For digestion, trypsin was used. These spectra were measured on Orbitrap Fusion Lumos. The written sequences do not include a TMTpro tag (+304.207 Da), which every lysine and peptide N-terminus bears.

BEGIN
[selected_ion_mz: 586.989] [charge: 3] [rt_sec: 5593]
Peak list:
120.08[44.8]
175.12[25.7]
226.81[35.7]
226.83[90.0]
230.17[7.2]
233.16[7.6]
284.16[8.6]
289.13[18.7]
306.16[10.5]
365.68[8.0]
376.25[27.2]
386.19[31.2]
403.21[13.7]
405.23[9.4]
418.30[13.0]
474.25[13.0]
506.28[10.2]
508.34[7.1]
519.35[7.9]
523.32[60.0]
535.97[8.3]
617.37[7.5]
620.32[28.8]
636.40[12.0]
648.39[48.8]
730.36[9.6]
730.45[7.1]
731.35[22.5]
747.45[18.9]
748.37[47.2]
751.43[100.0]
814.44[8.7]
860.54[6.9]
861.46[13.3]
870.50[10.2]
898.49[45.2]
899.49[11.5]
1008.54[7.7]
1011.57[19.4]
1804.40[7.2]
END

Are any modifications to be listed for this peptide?
None to report.

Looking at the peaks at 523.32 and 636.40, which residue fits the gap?
With a residue mass of 113.08, leucine or isoleucine (L/I) matches the gap of 113.08.

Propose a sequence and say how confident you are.
AFIDFLQNTVMR
Posterior probability: 99%
Not ruled out: none

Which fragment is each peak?
751.43 [b4], 523.32 [b2], 748.37 [y6], 898.49 [b5], 120.08 [immonium F], 620.32 [y5], 376.25 [b1], 175.12 [y1], 731.35 [y6-NH3], 1011.57 [b6], 289.13 [y2-NH3], 861.46 [y7], 636.40 [b3], 306.16 [y2], 506.28 [y4], 870.50 [a5], 730.36 [y6-H2O], 405.23 [y3], 365.68 [y6-H2O++], 1008.54 [y8]

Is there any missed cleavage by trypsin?
There are none.